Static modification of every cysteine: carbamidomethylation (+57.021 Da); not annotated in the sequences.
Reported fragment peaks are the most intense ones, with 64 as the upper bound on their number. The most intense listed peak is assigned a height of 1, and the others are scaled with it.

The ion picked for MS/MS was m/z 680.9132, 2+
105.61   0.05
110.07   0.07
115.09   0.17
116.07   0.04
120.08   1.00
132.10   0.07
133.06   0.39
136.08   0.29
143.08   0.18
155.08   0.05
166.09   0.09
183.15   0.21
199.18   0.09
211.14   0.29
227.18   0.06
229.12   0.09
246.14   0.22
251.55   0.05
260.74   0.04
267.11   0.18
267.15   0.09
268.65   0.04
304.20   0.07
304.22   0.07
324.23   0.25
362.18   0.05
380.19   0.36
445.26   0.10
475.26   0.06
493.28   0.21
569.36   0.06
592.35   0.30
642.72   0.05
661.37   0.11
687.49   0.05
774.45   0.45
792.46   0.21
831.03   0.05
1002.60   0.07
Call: EHLLVSIPLLIN, probability 99%
Mass error: -0.5 ppm
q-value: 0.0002
Protein match: Exportin-2 (CSE1L, P55060)
Location: 498-509
Cleavage: one end was not made by the enzyme
Order not fixed by the main ion series: E1-H2, S6-I7
Labelled peaks:
- b7-H2O, 774.45
- y1, 133.06
- b3, 380.19
- b5, 592.35
- IP internal, 211.14
- IPL internal, 324.23
- y2, 246.14
- b7, 792.46
- IP-CO internal, 183.15
- b4, 493.28
- b2, 267.11
- b6-H2O, 661.37
- b8^2+, 445.26
- LL-CO internal, 199.18
- y2-NH3, 229.12
- Imm-H, 110.07
- b9, 1002.60
- LL internal, 227.18
- y5, 569.36
- b4-H2O, 475.26
- b3-H2O, 362.18

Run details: The material is from Homo sapiens. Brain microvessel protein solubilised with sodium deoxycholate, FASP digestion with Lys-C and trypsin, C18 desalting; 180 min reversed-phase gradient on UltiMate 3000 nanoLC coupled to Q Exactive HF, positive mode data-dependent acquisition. Sample details: material: brain microvessels; extract: tryptic peptides (FASP). Peptides were generated by digestion with trypsin. Acquisition details: instrument Q Exactive HF, fragmentation HCD.